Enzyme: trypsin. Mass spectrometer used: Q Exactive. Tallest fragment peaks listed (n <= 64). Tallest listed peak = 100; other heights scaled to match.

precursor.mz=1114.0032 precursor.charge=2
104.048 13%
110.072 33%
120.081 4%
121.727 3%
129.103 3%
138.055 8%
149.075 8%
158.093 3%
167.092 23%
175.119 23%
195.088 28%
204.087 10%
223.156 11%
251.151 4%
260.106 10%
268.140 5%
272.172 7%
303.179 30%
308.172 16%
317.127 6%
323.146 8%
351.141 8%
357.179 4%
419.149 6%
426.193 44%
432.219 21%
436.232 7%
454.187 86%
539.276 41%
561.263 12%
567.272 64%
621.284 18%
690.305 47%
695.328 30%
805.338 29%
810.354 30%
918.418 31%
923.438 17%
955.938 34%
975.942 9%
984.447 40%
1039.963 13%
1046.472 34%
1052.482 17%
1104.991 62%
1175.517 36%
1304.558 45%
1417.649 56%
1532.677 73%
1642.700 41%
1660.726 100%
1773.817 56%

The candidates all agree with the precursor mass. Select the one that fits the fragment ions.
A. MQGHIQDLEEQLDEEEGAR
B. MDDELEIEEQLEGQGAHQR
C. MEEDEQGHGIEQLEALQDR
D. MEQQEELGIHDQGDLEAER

A
Ion types: b and y; matched: 24 for A, 2 for B, 1 for C and 1 for D.

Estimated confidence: 0.99
Assigned peaks:
| m/z | ion |
|---|---|
| 110.072 | Imm-H |
| 158.093 | y1-NH3 |
| 167.092 | int GH-CO |
| 175.119 | y1 |
| 195.088 | int GH |
| 223.156 | int HI-CO |
| 251.151 | int HI |
| 260.106 | b2 |
| 303.179 | y3 |
| 308.172 | int GHI |
| 317.127 | b3 |
| 323.146 | int QGH |
| 357.179 | int IQD |
| 426.193 | a4 |
| 432.219 | y4 |
| 436.232 | int QGHI |
| 454.187 | b4 |
| 539.276 | a5 |
| 561.263 | y5 |
| 567.272 | b5 |
| 690.305 | y6 |
| 695.328 | b6 |
| 805.338 | y7 |
| 810.354 | b7 |
| 918.418 | y8 |
| 923.438 | b8 |
| 955.938 | y16++ |
| 975.942 | y17-NH3++ |
| 984.447 | y17++ |
| 1039.963 | y18-NH3++ |
| 1046.472 | y9 |
| 1052.482 | b9 |
| 1104.991 | p-H2O++ |
| 1175.517 | y10 |
| 1304.558 | y11 |
| 1417.649 | y12 |
| 1532.677 | y13 |
| 1642.700 | y14-H2O |
| 1660.726 | y14 |
| 1773.817 | y15 |